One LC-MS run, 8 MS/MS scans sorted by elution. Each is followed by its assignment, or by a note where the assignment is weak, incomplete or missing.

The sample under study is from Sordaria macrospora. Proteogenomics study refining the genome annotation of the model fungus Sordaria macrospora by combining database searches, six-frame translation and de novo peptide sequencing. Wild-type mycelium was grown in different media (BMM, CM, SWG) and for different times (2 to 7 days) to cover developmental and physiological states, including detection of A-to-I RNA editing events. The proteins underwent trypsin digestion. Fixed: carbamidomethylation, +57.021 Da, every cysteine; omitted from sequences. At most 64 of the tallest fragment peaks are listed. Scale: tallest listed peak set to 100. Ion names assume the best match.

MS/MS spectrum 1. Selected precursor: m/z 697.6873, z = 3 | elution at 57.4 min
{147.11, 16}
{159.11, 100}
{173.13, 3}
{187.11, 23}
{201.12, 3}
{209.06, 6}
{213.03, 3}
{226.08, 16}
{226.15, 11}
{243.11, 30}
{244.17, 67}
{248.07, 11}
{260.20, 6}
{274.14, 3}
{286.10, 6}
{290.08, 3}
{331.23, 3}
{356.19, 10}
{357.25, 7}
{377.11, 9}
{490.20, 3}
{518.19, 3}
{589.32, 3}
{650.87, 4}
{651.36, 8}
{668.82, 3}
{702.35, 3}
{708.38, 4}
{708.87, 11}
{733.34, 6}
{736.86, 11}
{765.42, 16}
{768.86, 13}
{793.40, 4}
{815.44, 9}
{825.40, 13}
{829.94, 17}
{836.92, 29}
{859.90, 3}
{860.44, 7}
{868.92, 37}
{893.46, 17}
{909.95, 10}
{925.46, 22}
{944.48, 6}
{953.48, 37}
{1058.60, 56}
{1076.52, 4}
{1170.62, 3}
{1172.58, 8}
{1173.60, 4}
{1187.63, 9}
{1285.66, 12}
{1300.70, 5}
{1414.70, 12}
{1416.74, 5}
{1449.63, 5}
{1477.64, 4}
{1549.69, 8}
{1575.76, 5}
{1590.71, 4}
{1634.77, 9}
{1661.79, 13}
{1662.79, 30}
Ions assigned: y2 +PK = 244.17; y3 +L = 357.25; y9 = 1058.60; y10 +E = 1187.63; y11 +L = 1300.70; y11^2 = 650.87; y12^2 +D = 708.38; b2 +SV = 187.11; b3 +S = 274.14; y2-H2O = 226.15; y10-NH3 = 1170.62; y16-NH3^2 = 944.48; a2 = 159.11; internal SCE = 377.11; internal SCEL = 490.20; internal CELD = 518.19
Putative IDs:
1. SVSCELDLEPGRYEVLPK: 0.90
Molecular formula: C91H147N23O31S; Monoisotopic mass: 2090.0354 Da; Bond coverage: 8 of 17; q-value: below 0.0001; Protein: Calpain catalytic domain-containing protein (SMACR_04079, A0A8S8ZMG9); Observed mass: 2090.040 Da
Likely co-fragmented peptide: NQISLAEM(ox)ITDRDEEALK (3+), giving b2 = 243.11; y2 = 260.20; y3 = 331.23; b3 = 356.19; y5 = 589.32; y9 = 1076.52

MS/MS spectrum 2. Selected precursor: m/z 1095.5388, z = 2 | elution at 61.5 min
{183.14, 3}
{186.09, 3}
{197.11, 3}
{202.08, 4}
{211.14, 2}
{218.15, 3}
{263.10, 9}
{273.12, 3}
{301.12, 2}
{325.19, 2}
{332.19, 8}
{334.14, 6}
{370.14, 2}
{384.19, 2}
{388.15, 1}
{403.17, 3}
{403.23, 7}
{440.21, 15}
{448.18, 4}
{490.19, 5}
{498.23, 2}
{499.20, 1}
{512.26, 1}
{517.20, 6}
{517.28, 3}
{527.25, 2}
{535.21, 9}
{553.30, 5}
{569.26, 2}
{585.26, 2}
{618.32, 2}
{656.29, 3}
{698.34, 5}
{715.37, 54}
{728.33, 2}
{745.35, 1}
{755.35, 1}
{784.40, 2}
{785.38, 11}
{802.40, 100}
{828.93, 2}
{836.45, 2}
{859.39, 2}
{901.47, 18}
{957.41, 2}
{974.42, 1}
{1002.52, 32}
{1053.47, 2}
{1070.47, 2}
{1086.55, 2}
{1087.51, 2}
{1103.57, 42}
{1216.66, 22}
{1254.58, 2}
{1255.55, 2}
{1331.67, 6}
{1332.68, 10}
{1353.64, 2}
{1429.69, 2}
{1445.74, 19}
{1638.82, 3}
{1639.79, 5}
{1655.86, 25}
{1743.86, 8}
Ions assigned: y2 +AK = 218.15; y3 +N = 332.19; y4 +A = 403.23; y5 +N = 517.28; y6 +T = 618.32; y7 +P = 715.37; y8 +S = 802.40; y9 +V = 901.47; y10 +T = 1002.52; y11 +T = 1103.57; y12 +L = 1216.66; y13 +D = 1331.67; y14 +N = 1445.74; y16 +PI = 1655.86; b2 +FD = 263.10; b3 +A = 334.14; b4 +N = 448.18; b5 +S = 535.21; b7 +PI = 745.35; b8 +N = 859.39; b9 +D = 974.42; b10 +L = 1087.51; y7-NH3 = 698.34; y8-H2O = 784.40; y8-NH3 = 785.38; y16-NH3 = 1638.82; b5-H2O = 517.20; b7-NH3 = 728.33; b10-NH3 = 1070.47; internal AN = 186.09; internal NS = 202.08; internal PI = 211.14; internal ANS = 273.12; internal DAN = 301.12; internal PIN = 325.19; internal PTNA = 384.19; internal DANS = 388.15; internal PIND = 440.21; internal PTNAN = 498.23; internal PINDL = 553.30; y13 isotope = 1332.68
Putative IDs:
1. FDANSPINDLTTVSPTNANAK: 0.99
Molecular formula: C93H148N26O35; Monoisotopic mass: 2189.0600 Da; Bond coverage: 17 of 20; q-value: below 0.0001; Protein: Uncharacterized protein (SMACR_08998, A0A8S9A0Z3); Observed mass: 2189.063 Da

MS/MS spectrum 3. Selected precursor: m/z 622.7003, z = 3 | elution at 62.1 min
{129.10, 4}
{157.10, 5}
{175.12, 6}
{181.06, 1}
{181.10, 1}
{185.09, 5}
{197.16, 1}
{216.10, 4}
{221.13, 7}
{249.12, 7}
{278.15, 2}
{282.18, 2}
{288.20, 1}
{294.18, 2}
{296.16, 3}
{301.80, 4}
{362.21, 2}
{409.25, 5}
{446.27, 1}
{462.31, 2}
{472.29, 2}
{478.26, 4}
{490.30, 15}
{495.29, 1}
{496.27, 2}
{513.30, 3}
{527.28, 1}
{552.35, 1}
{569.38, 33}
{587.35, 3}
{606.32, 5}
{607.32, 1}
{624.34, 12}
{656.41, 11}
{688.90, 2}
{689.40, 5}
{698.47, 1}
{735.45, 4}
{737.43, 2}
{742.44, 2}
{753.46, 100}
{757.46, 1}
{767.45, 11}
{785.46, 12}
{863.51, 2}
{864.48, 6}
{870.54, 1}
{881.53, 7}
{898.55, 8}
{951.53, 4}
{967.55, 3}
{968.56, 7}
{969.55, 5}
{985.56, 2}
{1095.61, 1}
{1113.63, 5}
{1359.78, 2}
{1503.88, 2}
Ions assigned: y1 +R = 175.12; y2 +L = 288.20; y5 +PAL = 569.38; y6 +S = 656.41; y7 +P = 753.46; y8 +Q = 881.53; y9 +S = 968.56; y13^2 = 688.90; b4 = 490.30; b5 +P = 587.35; b5^2 = 294.18; b7 +PT = 785.46; b8 +L = 898.55; b9 +S = 985.56; b10 +Q = 1113.63; y5-NH3 = 552.35; y7-H2O = 735.45; y8-H2O = 863.51; y8-NH3 = 864.48; y9-NH3 = 951.53; y13-NH3 = 1359.78; b4-H2O = 472.29; b7-H2O = 767.45; b9-H2O = 967.55; b10-H2O = 1095.61; a4 = 462.31; a7 = 757.46; a8 = 870.54; internal PS-CO = 157.10; internal PS = 185.09; internal SQ = 216.10; internal TF-CO = 221.13; internal TF = 249.12; internal PPT-H2O = 278.15; internal PAL = 282.18; internal PPT = 296.16; internal TFL = 362.21; internal LPPT = 409.25; internal PPTLS = 496.27; internal PTLSQ = 527.28; internal PPTLSQ = 624.34
Putative IDs:
1. KTFLPPTLSQPSPALLR: 0.99
Molecular formula: C87H144N22O23; Monoisotopic mass: 1865.0775 Da; Bond coverage: 10 of 16; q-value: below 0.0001; Protein: phosphoserine transaminase (SMACR_04494, A0A8S9A163); Observed mass: 1865.079 Da

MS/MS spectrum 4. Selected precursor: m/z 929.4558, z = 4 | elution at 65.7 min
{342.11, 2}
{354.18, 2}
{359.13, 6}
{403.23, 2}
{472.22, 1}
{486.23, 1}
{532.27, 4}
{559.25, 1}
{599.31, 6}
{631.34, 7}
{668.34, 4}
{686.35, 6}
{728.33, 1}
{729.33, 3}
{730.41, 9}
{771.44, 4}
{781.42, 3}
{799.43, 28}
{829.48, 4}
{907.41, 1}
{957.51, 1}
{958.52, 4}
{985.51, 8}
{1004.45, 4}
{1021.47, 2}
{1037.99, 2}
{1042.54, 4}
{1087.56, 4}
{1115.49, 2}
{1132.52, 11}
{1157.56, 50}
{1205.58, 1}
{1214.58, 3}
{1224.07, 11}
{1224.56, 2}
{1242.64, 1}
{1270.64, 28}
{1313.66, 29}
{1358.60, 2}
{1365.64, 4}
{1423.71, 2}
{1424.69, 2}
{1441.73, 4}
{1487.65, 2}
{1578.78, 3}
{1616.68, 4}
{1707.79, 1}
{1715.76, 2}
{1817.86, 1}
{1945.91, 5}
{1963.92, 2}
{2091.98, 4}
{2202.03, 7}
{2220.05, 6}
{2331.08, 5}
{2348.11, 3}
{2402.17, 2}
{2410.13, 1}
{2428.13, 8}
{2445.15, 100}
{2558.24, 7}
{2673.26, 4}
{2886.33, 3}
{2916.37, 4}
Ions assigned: y3 +VER = 403.23; y4 +E = 532.27; y5 +V = 631.34; y6 +V = 730.41; y7 +V = 829.48; y8 +E = 958.52; y9 +E = 1087.56; y11 +PE = 1313.66; y12 +Q = 1441.73; y13 +H = 1578.78; y14 +E = 1707.79; y16 +QQ = 1963.92; y17 +Q = 2091.98; y18 +Q = 2220.05; y19 +Q = 2348.11; y20 +P = 2445.15; y21 +L = 2558.24; y22 +D = 2673.26; y23^2 +G = 1365.64; y24 +W = 2916.37; b4 = 486.23; b5 +L = 599.31; b6 +S = 686.35; b7 +L = 799.43; b8 +W = 985.51; b9 +G = 1042.54; b10 +D = 1157.56; b11 +L = 1270.64; b20 = 2402.17; b24 = 2886.33; y12-H2O = 1423.71; y12-NH3 = 1424.69; y15-H2O = 1817.86; y16-H2O = 1945.91; y17-NH3^2 = 1037.99; y18-H2O = 2202.03; y19-NH3 = 2331.08; y20-NH3 = 2428.13; y20-NH3^2 = 1214.58; b6-H2O = 668.34; b7-H2O = 781.42; a7 = 771.44; a8 = 957.51; a11 = 1242.64; internal PQQ = 354.18; internal WGD = 359.13; internal LWGD = 472.22
Putative IDs:
1. REEALSLWGDLPQQQQQEHQPEEEVVVEVER: 0.99
Molecular formula: C159H248N46O57; Monoisotopic mass: 3713.7921 Da; Bond coverage: 23 of 30; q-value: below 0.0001; Protein: Uncharacterized protein (SMACR_06085, A0A8S8ZPP3); Observed mass: 3713.794 Da

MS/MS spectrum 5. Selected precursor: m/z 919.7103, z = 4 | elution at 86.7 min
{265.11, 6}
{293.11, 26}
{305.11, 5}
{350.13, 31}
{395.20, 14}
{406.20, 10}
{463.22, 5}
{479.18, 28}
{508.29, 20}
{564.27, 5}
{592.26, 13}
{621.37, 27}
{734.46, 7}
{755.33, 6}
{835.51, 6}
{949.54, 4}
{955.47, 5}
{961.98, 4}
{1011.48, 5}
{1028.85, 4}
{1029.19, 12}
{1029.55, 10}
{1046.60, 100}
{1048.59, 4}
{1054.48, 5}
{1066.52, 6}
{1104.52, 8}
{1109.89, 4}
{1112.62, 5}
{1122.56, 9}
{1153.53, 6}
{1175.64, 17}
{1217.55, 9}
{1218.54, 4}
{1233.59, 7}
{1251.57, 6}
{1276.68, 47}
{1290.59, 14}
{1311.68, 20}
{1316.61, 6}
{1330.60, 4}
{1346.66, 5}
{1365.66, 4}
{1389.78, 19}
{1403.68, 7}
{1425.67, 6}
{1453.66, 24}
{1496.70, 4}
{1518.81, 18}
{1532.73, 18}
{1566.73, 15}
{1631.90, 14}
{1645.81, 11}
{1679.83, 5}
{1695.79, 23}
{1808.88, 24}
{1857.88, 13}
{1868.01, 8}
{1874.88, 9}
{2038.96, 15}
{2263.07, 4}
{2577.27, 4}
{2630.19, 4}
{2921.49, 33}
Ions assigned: y3 +YGR = 395.20; y4 +I = 508.29; y5 +L = 621.37; y6 +L = 734.46; y7 +T = 835.51; y8 +N = 949.54; y9 +P = 1046.60; y10 +E = 1175.64; y11 +T = 1276.68; y12 +L = 1389.78; y13 +E = 1518.81; y14 +I = 1631.90; y16 +VH = 1868.01; y23^2 = 1311.68; y26 +GEL = 2921.49; y27^3 +Y = 1028.85; b3 +DAY = 350.13; b4 +E = 479.18; b5 +L = 592.26; b6 +Y = 755.33; b9 +GEL = 1054.48; b23 = 2630.19; a5 = 564.27; internal YE = 293.11; internal YEL = 406.20; internal ELYG = 463.22
Putative IDs:
1. DAYELYGELPGAEREDVHIELTEPNTLLIYGR: 0.99
Molecular formula: C164H251N41O55; Monoisotopic mass: 3674.8104 Da; Bond coverage: 18 of 31; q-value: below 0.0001; Protein: SHSP domain-containing protein (SMACR_05679, A0A8S8ZEY1); Observed mass: 3674.812 Da

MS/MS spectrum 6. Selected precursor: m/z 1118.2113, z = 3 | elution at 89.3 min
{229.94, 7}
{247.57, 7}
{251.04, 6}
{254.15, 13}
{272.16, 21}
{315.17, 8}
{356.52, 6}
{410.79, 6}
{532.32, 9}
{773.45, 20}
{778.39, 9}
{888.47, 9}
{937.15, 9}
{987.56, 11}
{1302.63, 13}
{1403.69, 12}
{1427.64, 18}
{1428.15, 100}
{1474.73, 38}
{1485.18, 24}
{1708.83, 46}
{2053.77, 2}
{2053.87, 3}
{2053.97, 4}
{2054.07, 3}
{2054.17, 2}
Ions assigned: y5 = 532.32; y8 +AAV = 773.45; y9 +D = 888.47; y10 +V = 987.56; y13 +AED = 1302.63; y14 +T = 1403.69; y15 +A = 1474.73; y17 +YA = 1708.83; y27^2 = 1427.64; b3 +LAS = 272.16; b3-H2O = 254.15; internal SIN = 315.17
Putative IDs:
1. LASINPTTEEEICSVYAATAEDVDAAVSAARK: 0.60
Observed mass: 3351.612 Da

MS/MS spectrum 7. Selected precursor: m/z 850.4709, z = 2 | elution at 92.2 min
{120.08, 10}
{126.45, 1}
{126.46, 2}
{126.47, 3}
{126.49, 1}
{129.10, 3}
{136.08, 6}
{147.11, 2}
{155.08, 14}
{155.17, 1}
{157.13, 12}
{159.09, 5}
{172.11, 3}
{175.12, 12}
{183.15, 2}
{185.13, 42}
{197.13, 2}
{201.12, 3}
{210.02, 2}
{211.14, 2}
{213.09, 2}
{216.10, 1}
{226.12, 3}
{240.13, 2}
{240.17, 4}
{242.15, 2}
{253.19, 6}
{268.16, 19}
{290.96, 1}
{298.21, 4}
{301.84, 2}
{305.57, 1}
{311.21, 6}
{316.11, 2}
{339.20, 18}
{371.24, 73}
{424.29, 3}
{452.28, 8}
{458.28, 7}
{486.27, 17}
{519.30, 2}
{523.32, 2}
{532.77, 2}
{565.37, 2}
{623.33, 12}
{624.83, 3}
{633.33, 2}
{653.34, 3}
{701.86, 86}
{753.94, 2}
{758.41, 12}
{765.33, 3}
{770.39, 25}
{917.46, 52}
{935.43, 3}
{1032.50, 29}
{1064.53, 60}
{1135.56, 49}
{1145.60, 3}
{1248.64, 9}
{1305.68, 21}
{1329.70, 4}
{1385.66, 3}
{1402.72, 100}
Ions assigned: y1 +R = 175.12; y3 +PV = 371.24; y4 +D = 486.27; y5 +H = 623.33; y6 +F = 770.39; y7 +F = 917.46; y8 +F = 1064.53; y8^2 = 532.77; y9 +A = 1135.56; y10 +L = 1248.64; y10^2 = 624.83; y11 +G = 1305.68; y11^2 = 653.34; y12 +P = 1402.72; y12^2 = 701.86; y13^2 +L = 758.41; b2 +IA = 185.13; b3 +L = 298.21; b5 +PG = 452.28; b6 +L = 565.37; b12 = 1329.70; a2 = 157.13; a5 = 424.29; internal PG = 155.08; internal LP-CO = 183.15; internal PV = 197.13; internal LP = 211.14; internal DP = 213.09; internal GLA = 242.15; internal LPG = 268.16; internal ALPG = 339.20; internal PGLAFF = 633.33; imm. F = 120.08
Putative IDs:
1. IALPGLAFFFHDPVR: 0.99
Molecular formula: C84H122N20O18; Monoisotopic mass: 1698.9246 Da; Bond coverage: 12 of 14; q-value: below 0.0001; Protein: Importin N-terminal domain-containing protein (SMACR_03526, A0A8S9A677); Observed mass: 1698.927 Da

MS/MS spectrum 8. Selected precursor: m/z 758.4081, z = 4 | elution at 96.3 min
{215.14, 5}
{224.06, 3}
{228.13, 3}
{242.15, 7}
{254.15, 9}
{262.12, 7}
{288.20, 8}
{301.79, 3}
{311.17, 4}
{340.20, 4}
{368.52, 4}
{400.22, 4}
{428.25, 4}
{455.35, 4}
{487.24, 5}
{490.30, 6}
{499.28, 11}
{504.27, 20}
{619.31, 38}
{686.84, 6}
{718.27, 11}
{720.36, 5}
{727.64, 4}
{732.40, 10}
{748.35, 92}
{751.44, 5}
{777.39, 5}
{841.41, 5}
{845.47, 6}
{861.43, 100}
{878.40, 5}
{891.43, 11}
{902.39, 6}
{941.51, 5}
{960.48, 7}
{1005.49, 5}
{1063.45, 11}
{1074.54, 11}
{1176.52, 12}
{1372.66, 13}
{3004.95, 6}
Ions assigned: y2 +LR = 288.20; y4 +SE = 504.27; y5 +D = 619.31; y6 +E = 748.35; y7 +L = 861.43; y9 +NV = 1074.54; b4 = 400.22; b5 +V = 499.28; y4-NH3 = 487.24; b3-H2O = 254.15; internal QV = 228.13; internal IQ = 242.15; internal FN = 262.12; internal PNK = 340.20; internal SIQV = 428.25
Putative IDs:
1. ASIQVLGLQGVDPNKFAAFNVLEDSELR: 0.90
Molecular formula: C135H216N36O43; Monoisotopic mass: 3029.5822 Da; Bond coverage: 8 of 27; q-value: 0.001; Protein: Monothiol glutaredoxin-5, mitochondrial (SMACR_04488, A0A8S9A1R8); Observed mass: 3029.603 Da